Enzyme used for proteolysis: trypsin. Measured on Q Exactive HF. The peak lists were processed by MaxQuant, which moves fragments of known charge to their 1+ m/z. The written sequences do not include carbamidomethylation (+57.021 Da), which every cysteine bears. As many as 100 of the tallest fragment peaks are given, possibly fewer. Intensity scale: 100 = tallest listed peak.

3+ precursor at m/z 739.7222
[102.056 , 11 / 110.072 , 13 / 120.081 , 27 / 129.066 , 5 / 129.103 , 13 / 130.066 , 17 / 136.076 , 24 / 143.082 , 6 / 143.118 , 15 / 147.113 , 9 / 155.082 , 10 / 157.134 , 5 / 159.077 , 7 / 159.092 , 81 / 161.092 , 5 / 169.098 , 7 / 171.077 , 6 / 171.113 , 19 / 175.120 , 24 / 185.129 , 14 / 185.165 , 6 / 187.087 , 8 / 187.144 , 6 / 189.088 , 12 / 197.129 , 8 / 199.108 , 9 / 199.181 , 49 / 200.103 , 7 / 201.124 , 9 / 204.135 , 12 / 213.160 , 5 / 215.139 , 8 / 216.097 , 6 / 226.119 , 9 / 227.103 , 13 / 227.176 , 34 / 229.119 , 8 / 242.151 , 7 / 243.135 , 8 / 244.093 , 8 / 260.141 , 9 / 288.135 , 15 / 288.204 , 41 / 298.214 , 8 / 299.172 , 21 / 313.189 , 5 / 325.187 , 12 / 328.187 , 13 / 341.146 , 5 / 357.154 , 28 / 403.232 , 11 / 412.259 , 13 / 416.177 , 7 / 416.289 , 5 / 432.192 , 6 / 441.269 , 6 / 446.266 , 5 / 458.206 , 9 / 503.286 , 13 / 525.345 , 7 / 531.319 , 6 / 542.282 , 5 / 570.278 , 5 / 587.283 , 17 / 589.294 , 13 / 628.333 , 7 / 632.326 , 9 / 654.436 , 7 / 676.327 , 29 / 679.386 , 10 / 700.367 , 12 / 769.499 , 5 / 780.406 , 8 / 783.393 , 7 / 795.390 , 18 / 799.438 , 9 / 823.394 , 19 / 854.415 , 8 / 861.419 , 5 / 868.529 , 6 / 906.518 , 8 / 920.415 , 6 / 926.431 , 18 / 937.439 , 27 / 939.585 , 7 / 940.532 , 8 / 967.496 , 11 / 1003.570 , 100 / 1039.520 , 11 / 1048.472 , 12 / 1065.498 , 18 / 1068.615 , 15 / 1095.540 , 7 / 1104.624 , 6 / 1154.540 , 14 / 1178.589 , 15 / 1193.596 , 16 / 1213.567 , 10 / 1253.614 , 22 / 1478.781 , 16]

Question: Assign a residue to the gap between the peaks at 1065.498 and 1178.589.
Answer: The separation is 113.091, consistent with leucine or isoleucine (L/I) at residue mass 113.084.

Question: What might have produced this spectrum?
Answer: VAQLIATNEVLQNFSADDLR
ID confidence: near certain

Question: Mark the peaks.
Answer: {"y1": 175.120, "y2": 288.204, "y3": 403.232, "y5": 589.294, "y6": 676.327, "y7": 823.394, "y8": 937.439, "y9": 1065.498, "y10": 1178.589, "b2": 171.113, "b3": 299.172, "b4": 412.259, "b5": 525.345, "y8-NH3": 920.415, "y9-NH3": 1048.472, "a2": 143.118, "LIA internal": 298.214, "AQL internal": 313.189, "ATNE internal": 416.177, "immonium E": 102.056, "immonium F": 120.081}

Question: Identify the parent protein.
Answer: Tellurite resistance protein TerB (SRIMR7_20440, A0ABY3Z327), residues 56 to 75.

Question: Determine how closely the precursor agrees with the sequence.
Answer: Since the calculated m/z is 739.7218, the error works out to +0.5 ppm.

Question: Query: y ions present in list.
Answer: y1, y2, y3, y5, y6, y7, y8, y9 and y10.